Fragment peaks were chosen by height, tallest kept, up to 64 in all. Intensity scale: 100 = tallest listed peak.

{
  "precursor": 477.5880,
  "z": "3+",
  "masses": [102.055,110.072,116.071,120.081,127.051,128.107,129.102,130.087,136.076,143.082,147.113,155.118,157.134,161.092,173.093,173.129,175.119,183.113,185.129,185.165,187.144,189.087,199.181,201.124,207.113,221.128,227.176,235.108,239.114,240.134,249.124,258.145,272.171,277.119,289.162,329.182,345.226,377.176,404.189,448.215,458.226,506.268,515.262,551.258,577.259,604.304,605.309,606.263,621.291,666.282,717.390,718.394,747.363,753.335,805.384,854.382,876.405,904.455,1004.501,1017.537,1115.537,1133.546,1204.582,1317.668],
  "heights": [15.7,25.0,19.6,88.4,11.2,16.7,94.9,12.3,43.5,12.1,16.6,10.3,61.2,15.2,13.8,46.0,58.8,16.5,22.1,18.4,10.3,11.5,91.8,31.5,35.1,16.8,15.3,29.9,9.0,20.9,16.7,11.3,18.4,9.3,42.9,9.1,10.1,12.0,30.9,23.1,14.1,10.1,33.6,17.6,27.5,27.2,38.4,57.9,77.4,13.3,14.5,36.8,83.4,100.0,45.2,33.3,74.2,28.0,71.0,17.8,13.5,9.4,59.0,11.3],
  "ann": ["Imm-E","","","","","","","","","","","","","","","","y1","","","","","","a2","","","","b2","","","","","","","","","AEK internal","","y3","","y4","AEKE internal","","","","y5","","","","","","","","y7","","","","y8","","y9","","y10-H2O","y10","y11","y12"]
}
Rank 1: LIAEKEGLEASDR
Match confidence: high
Molecular formula: C60H103N17O23; Calculated mass: 1429.7413 Da; Precursor mass error: +0.6 ppm; Share of listed intensity explained: 30%; Bond coverage: 10 of 12; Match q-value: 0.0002; From protein: Protein FAM184A/B N-terminal domain-containing protein (Tb09.211.1230, Q38E32); Organism: Trypanosoma brucei; Observed mass: 1429.742 Da; Order not fixed by the main ion series: G7-L8, S11-D12

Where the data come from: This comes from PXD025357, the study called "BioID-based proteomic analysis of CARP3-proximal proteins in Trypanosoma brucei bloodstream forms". The sample originates from Trypanosoma brucei. Sample conditions: material: cells; time: bloodstream form. Proteolysis: trypsin. Spectra were acquired on Q Exactive. Fragments with a clear isotope pattern were recalculated as singly charged ions.